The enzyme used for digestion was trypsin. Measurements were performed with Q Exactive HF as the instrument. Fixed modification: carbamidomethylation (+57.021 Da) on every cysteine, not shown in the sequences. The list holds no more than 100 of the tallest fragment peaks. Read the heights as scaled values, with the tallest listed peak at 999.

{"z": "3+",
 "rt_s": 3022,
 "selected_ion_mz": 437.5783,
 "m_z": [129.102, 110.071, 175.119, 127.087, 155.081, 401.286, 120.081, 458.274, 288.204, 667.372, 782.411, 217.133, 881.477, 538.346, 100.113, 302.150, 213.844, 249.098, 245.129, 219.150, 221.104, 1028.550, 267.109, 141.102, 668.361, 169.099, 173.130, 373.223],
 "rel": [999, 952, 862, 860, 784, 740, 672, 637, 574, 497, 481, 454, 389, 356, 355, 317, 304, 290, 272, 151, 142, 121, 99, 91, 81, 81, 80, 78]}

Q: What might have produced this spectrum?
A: KGPFVDEHLLR (confidence 99%)

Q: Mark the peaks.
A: imm. H = 110.071, y1 = 175.119, internal-GP-CO = 127.087, internal-GP = 155.081, y3 = 401.286, imm. F = 120.081, y2 = 288.204, y6 = 782.411, internal-PF-CO = 217.133, y7 = 881.477, y4 = 538.346, internal-GPF = 302.150, internal-EH-H2O = 249.098, internal-PF = 245.129, y8 = 1028.550, internal-EH = 267.109, b2-NH3 = 169.099

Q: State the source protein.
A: Small ribosomal subunit protein uS19 (rpsS, A0A147EWT3, Microbacterium testaceum), residues 7 to 17.